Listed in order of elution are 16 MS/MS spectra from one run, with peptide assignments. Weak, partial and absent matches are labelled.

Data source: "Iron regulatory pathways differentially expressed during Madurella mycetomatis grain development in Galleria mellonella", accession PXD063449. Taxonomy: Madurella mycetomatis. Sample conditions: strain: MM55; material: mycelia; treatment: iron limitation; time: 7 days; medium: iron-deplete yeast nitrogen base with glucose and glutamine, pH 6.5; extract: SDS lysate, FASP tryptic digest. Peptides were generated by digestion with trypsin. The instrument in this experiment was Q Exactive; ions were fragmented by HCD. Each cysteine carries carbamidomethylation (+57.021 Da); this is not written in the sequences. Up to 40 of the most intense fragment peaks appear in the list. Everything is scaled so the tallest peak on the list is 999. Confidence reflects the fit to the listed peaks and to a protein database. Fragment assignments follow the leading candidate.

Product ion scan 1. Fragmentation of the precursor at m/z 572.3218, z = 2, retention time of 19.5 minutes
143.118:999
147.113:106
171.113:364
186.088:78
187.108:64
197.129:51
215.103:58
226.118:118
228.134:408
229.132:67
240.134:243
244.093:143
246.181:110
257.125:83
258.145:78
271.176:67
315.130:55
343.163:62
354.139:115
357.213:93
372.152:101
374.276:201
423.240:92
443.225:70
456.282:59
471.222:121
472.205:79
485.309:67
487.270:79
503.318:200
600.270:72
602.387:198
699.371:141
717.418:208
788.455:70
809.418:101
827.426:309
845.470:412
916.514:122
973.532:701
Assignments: 147.113 [y1]; 246.181 [y2]; 374.276 [y3]; 503.318 [y4]; 602.387 [y5]; 717.418 [y6]; 788.455 [y7]; 845.470 [y8]; 423.240 [y8++]; 916.514 [y9]; 973.532 [y10]; 487.270 [y10++]; 171.113 [b2]; 228.134 [b3]; 485.309 [y4-H2O]; 143.118 [a2]; 186.088 [int. GAG]; 187.108 [int. DV-CO]; 215.103 [int. DV]; 240.134 [int. EK-H2O]; 244.093 [int. GAD]; 257.125 [int. GAGA]; 258.145 [int. EK]; 315.130 [int. AGAD]; 343.163 [int. GADV]; 357.213 [int. VEK]; 456.282 [int. VEKV]
Likeliest peptide: AVGAGADVEKVK
Certainty: 0.99
Elemental formula: C49H86N14O17
Intensity explained: 79%
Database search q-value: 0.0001
Observed mass: 1142.629 Da

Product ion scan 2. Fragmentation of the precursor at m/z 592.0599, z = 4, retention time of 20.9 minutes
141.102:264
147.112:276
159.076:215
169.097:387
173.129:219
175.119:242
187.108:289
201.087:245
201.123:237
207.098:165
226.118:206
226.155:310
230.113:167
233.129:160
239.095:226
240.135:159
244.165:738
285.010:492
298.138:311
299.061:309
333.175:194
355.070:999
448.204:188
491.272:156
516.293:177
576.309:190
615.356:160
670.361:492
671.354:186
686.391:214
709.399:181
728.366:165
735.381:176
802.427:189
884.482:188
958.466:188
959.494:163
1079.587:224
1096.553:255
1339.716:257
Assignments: 147.112 [y1]; 244.165 [y2]; 1079.587 [y9]; 1339.716 [y11]; 670.361 [y11++]; 201.123 [b2]; 226.155 [y2-H2O]; 173.129 [a2]; 230.113 [int. TGA]; 240.135 [int. APA]; 298.138 [int. EAP]
Likeliest peptide: VTVTGAEAPAEPYTTDRPKHPK
Certainty: 0.60
Observed mass: 2364.210 Da

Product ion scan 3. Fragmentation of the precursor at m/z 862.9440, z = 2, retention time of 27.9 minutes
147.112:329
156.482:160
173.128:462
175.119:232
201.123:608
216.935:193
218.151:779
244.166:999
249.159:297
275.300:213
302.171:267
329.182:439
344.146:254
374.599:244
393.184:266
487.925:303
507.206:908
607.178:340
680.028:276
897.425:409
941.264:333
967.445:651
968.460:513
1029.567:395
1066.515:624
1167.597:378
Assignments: 147.112 [y1]; 218.151 [y2]; 1029.567 [y10]; 201.123 [b2]; 302.171 [b3]; 967.445 [b9]; 1066.515 [b10]; 329.182 [y3-H2O]; 173.128 [a2]
Likeliest peptide: SLTEQHEAAVQALEAK
Certainty: 0.90
Elemental formula: C73H121N21O27
Intensity explained: 42%
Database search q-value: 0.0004
Observed mass: 1723.873 Da

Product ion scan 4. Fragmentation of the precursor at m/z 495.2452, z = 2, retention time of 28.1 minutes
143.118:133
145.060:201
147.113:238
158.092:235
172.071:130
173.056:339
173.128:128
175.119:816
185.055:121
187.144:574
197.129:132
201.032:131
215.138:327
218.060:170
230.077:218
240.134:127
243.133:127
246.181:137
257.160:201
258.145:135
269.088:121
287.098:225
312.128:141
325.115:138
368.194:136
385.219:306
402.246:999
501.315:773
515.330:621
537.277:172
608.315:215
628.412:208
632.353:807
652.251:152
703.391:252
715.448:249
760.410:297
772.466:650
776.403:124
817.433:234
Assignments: 175.119 [y1]; 402.246 [y4]; 501.315 [y5]; 632.353 [y6]; 703.391 [y7]; 760.410 [y8]; 817.433 [y9]; 173.056 [b2]; 230.077 [b3]; 287.098 [b4]; 158.092 [y1-NH3]; 385.219 [y4-NH3]; 269.088 [b4-H2O]; 145.060 [a2]; 172.071 [int. GGG]
Likeliest peptide: DGGGAMVGGLR
Certainty: 0.99
Elemental formula: C39H68N14O14S
Intensity explained: 52%
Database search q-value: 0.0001
Observed mass: 988.476 Da

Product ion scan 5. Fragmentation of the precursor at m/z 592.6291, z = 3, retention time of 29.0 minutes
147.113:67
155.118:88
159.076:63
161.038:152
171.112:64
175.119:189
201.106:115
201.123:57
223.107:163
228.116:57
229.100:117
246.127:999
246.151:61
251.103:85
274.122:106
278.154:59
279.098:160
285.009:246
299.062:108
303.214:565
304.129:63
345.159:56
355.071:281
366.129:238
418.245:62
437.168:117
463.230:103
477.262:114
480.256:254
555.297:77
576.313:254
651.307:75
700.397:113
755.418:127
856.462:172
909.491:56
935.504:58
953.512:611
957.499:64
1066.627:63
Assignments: 175.119 [y1]; 303.214 [y2]; 418.245 [y3]; 555.297 [y4]; 278.154 [y4++]; 755.418 [y6]; 856.462 [y7]; 953.512 [y8]; 477.262 [y8++]; 274.122 [b2]; 345.159 [b3]; 935.504 [y8-H2O]; 246.127 [a2]; 159.076 [int. AS]; 201.123 [int. SL]; 223.107 [int. SY-CO]; 251.103 [int. SY]; 279.098 [int. YD]; 366.129 [int. SYD]; 437.168 [int. ASYD]; 651.307 [int. PTSLHD]
Likeliest peptide: CIASYDLPTSLHDKR
Certainty: 0.99
Elemental formula: C76H122N22O25S
Intensity explained: 64%
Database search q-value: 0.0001
Observed mass: 1774.865 Da

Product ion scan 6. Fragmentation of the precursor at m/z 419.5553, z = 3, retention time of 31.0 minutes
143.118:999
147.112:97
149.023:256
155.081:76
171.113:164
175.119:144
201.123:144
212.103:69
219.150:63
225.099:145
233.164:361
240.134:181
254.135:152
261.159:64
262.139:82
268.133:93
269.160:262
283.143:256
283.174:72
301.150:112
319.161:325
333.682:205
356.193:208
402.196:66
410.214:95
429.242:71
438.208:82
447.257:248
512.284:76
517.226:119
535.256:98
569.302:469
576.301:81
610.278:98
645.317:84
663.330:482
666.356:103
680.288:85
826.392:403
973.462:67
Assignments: 147.112 [y1]; 262.139 [y2]; 319.161 [y3]; 447.257 [y4]; 576.301 [y5]; 663.330 [y6]; 826.392 [y7]; 973.462 [y8]; 171.113 [b2]; 301.150 [y3-H2O]; 429.242 [y4-H2O]; 645.317 [y6-H2O]; 143.118 [a2]; 233.164 [int. LF-CO]; 261.159 [int. LF]; 402.196 [int. SEKG]
Likeliest peptide: GLLFYSEKGDK
Certainty: 0.99
Elemental formula: C58H89N13O18
Intensity explained: 51%
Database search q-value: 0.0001
Observed mass: 1255.644 Da

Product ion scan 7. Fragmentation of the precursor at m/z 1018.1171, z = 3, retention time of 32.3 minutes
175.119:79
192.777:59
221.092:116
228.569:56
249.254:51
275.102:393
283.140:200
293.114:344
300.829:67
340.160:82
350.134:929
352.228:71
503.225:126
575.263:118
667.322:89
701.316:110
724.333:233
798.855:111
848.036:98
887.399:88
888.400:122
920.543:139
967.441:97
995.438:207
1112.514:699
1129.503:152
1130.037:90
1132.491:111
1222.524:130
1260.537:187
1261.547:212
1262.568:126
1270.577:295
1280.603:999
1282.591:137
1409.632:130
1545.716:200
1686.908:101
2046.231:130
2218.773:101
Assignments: 175.119 [y1]; 667.322 [y6]; 724.333 [y7]; 887.399 [y8]; 1112.514 [y10]; 1280.603 [y12]; 1545.716 [y14]; 1129.503 [y22++]; 1270.577 [y25++]; 293.114 [b2]; 350.134 [b3]; 275.102 [b2-H2O]; 221.092 [int. YG]; 283.140 [int. PGQ]; 340.160 [int. PGQG]; 503.225 [int. PGQGY]
Likeliest peptide: [+42.0106]-SYGYPGQGYGPGSGHHQPAPQYGGSGQYR
Certainty: 0.90
Elemental formula: C135H182N40O43
Intensity explained: 65%
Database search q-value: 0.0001
Observed mass: 3051.329 Da

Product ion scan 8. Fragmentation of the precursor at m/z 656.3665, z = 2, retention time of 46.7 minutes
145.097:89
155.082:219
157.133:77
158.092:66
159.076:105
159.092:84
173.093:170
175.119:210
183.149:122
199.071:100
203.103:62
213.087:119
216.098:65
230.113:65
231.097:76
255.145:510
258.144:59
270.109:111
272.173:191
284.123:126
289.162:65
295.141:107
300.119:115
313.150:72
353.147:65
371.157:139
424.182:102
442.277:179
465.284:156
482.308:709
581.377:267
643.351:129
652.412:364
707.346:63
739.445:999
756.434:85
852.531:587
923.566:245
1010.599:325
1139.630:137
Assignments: 175.119 [y1]; 272.173 [y2]; 482.308 [y4]; 581.377 [y5]; 652.412 [y6]; 739.445 [y7]; 852.531 [y8]; 923.566 [y9]; 1010.599 [y10]; 173.093 [b2]; 158.092 [y1-NH3]; 255.145 [y2-NH3]; 465.284 [y4-NH3]; 155.082 [b2-H2O]; 284.123 [b3-H2O]; 371.157 [b4-H2O]; 145.097 [a2]; 159.076 [int. SA]; 203.103 [int. TE-CO]; 213.087 [int. TE-H2O]; 231.097 [int. TE]; 258.144 [int. SAV]
Likeliest peptide: ATESALSAVPLPR
Certainty: 0.99
Elemental formula: C57H98N16O19
Intensity explained: 77%
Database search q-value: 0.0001
Observed mass: 1310.718 Da

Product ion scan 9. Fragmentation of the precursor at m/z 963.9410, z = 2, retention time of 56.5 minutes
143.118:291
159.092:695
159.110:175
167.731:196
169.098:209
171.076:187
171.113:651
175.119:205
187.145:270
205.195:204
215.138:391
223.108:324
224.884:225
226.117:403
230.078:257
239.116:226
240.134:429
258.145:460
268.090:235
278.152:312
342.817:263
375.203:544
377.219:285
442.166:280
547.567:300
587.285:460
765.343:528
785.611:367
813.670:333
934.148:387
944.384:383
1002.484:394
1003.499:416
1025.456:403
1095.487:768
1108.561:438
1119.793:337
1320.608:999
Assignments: 278.152 [y2]; 377.219 [y3]; 765.343 [y7]; 1095.487 [y11]; 1320.608 [y13]; 171.113 [b2]; 258.145 [b3]; 240.134 [b3-H2O]; 143.118 [a2]; 159.092 [imm W]
Likeliest peptide: AVSYWPQAGMASGEDVMK
Certainty: 0.90
Elemental formula: C84H127N21O27S2
Intensity explained: 38%
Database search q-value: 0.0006
Observed mass: 1925.867 Da

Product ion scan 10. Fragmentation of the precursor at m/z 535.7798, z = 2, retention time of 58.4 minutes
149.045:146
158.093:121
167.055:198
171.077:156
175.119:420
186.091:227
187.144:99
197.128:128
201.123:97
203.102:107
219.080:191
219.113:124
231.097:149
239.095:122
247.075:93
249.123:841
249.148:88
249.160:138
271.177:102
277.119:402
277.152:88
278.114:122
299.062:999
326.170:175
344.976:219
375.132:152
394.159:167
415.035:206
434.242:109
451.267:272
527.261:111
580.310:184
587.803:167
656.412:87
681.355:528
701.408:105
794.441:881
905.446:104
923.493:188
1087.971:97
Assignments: 175.119 [y1]; 451.267 [y3]; 580.310 [y4]; 681.355 [y5]; 794.441 [y6]; 923.493 [y7]; 277.119 [b2]; 158.093 [y1-NH3]; 271.177 [y2-NH3]; 434.242 [y3-NH3]; 249.123 [a2]; 203.102 [int. TE-CO]; 231.097 [int. TE]; 394.159 [int. TEY]
Likeliest peptide: FELTEYLR
Certainty: 0.99
Elemental formula: C50H75N11O15
Intensity explained: 50%
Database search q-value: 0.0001
Observed mass: 1069.545 Da

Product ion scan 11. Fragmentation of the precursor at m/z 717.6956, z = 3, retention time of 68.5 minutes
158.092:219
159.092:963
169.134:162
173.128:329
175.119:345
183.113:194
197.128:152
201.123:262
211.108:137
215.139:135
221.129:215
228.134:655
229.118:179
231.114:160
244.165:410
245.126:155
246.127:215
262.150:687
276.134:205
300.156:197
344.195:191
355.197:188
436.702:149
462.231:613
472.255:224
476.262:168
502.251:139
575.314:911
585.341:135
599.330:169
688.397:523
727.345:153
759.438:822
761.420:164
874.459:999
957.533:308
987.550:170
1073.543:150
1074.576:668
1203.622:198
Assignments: 175.119 [y1]; 262.150 [y2]; 462.231 [y4]; 575.314 [y5]; 688.397 [y6]; 759.438 [y7]; 874.459 [y8]; 987.550 [y9]; 1074.576 [y10]; 1203.622 [y11]; 276.134 [b2]; 158.092 [y1-NH3]; 245.126 [y2-NH3]; 173.128 [int. SL-CO]; 183.113 [int. SL-H2O]; 201.123 [int. SL]; 229.118 [int. LD]; 300.156 [int. LDA]; 159.092 [imm W]
Likeliest peptide: QFKQETWESLDALLAESR
Certainty: 0.99
Elemental formula: C95H147N25O32
Intensity explained: 66%
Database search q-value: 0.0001
Observed mass: 2150.065 Da

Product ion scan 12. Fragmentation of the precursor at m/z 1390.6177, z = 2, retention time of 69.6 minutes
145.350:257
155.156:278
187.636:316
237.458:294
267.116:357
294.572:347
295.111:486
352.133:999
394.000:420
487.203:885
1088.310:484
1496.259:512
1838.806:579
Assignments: 1838.806 [y17]; 295.111 [b2]; 352.133 [b3]; 267.116 [a2]
Likeliest peptide: YMGYIANEVAEGEDDAQGSYEEVLK
Certainty: 0.60
Observed mass: 2779.221 Da

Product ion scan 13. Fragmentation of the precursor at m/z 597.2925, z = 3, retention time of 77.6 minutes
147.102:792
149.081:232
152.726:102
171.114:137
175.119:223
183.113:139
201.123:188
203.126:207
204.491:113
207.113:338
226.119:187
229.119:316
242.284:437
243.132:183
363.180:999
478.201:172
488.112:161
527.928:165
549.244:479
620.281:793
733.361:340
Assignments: 175.119 [y1]; 363.180 [y3]; 478.201 [y4]; 549.244 [y5]; 620.281 [y6]; 733.361 [y7]; 226.119 [b3-H2O]; 201.123 [int. VE-CO]; 229.119 [int. VE]; 243.132 [int. EL]
Likeliest peptide: GSVEVELDEVLAADGMR
Certainty: 0.90
Elemental formula: C74H124N20O29S
Intensity explained: 58%
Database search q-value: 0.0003
Observed mass: 1788.856 Da

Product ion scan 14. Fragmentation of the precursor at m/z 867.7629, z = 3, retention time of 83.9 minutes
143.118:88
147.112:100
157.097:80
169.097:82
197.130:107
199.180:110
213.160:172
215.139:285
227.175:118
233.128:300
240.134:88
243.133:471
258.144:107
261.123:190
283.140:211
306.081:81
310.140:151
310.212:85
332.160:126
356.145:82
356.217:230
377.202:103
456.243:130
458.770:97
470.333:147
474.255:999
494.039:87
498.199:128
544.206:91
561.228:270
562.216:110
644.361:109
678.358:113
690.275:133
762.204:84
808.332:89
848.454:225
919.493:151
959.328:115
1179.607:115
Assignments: 147.112 [y1]; 377.202 [y3]; 474.255 [y4]; 644.361 [y6]; 848.454 [y8]; 919.493 [y9]; 1179.607 [y11]; 243.133 [b2]; 356.217 [b3]; 258.144 [y2-H2O]; 456.243 [y4-H2O]; 215.139 [a2]; 169.097 [int. PA]; 199.180 [int. LL-CO]; 227.175 [int. LL]; 233.128 [int. YP-CO]; 261.123 [int. YP]; 283.140 [int. PAN]; 332.160 [int. PYA]; 561.228 [int. PANYD]; 690.275 [int. PANYDE]
Likeliest peptide: LELLTPANYDEYPYAGFGIPTEK
Certainty: 0.90
Elemental formula: C122H177N25O38
Intensity explained: 70%
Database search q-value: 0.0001
Observed mass: 2600.267 Da

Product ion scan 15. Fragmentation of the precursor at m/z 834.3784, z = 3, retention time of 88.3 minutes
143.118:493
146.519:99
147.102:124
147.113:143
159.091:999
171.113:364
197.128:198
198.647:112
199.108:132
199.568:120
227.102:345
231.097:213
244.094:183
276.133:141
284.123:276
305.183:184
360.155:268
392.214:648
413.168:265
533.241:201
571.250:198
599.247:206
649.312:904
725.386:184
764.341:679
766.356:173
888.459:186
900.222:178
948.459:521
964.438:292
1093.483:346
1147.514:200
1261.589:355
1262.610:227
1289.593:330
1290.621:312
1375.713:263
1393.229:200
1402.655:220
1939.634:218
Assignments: 147.113 [y1]; 305.183 [y3]; 392.214 [y4]; 649.312 [y7]; 764.341 [y8]; 948.459 [y10]; 171.113 [b2]; 143.118 [a2]; 199.108 [int. PE-CO]; 227.102 [int. PE]; 231.097 [int. TE]; 244.094 [int. ADG]; 284.123 [int. PEG]; 413.168 [int. PEGE]; 599.247 [int. PEGEW]; 159.091 [imm W]
Likeliest peptide: GLEFTEFMPEGEWLADGAESGTK
Certainty: 0.90
Elemental formula: C111H161N25O39S
Intensity explained: 56%
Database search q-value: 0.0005
Observed mass: 2500.113 Da

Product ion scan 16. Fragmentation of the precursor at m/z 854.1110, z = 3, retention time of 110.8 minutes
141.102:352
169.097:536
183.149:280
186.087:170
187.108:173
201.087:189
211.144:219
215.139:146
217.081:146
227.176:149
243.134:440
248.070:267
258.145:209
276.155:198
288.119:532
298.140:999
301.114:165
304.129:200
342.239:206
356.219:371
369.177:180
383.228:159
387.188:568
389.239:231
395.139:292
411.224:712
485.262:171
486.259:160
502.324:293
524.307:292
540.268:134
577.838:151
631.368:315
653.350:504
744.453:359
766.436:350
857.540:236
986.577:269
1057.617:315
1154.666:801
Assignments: 276.155 [y2]; 389.239 [y3]; 502.324 [y4]; 631.368 [y5]; 744.453 [y6]; 857.540 [y7]; 986.577 [y8]; 1057.617 [y9]; 1154.666 [y10]; 577.838 [y10++]; 187.108 [b2]; 387.188 [b4]; 486.259 [b5]; 258.145 [y2-H2O]; 169.097 [b2-H2O]; 298.140 [b3-H2O]; 369.177 [b4-H2O]; 183.149 [int. LP-CO]; 186.087 [int. NA]; 201.087 [int. EA]; 211.144 [int. LP]; 215.139 [int. EL-CO]; 217.081 [int. SE]; 227.176 [int. LI]; 243.134 [int. EL]; 248.070 [int. SC]; 288.119 [int. SEA]; 301.114 [int. NAD]; 356.219 [int. ELI]; 395.139 [int. SCF]; 411.224 [int. LPAE]; 485.262 [int. ELIE]; 524.307 [int. PAELI]; 653.350 [int. PAELIE]
Likeliest peptide: VSEAVSCFLNADLPAELIELLEK
Certainty: 0.99
Elemental formula: C114H186N26O38S
Intensity explained: 89%
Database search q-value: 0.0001
Observed mass: 2559.311 Da